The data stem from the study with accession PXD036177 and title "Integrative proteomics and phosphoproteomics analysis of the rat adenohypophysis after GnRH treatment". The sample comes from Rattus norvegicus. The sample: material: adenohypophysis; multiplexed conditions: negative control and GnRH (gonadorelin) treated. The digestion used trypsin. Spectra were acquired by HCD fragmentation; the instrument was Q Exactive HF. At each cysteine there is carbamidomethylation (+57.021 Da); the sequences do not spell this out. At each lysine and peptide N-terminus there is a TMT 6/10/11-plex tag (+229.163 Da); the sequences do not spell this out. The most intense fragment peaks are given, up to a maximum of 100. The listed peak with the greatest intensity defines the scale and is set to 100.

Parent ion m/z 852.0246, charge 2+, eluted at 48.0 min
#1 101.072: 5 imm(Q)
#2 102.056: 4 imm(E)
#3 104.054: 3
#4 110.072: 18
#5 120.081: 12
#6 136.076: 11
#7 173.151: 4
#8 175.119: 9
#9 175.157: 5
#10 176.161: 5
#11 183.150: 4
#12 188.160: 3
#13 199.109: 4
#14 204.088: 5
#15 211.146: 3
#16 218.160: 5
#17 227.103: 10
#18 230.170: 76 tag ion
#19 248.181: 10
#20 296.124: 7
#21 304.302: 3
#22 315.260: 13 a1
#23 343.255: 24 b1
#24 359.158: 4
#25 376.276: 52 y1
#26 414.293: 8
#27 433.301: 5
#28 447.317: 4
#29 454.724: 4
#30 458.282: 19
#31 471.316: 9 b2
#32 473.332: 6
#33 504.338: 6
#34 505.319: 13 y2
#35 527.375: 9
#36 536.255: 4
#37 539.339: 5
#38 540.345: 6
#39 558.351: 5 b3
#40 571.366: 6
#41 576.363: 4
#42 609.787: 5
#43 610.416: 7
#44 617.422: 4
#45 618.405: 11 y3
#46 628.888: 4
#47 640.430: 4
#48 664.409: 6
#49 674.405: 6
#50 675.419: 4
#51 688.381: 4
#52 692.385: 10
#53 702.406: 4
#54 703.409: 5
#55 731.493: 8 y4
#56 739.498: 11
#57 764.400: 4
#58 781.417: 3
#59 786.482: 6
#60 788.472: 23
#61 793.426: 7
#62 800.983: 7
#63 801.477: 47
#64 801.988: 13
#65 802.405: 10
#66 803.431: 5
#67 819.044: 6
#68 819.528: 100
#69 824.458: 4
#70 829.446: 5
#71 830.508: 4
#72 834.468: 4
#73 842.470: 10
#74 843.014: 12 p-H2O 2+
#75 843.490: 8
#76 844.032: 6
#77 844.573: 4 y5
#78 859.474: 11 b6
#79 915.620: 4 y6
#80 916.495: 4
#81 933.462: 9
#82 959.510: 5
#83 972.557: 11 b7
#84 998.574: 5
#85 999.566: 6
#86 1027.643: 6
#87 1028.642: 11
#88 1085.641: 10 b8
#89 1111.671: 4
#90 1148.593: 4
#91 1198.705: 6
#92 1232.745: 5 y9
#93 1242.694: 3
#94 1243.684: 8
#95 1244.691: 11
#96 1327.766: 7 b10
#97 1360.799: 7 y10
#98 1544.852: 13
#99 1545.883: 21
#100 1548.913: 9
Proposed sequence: LQSTEALLLEK (99%)
Backbone bonds with an ion: 9 of 10; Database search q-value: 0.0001; Neutral mass: 1702.035 Da; Order not shown by the fragments: T4-E5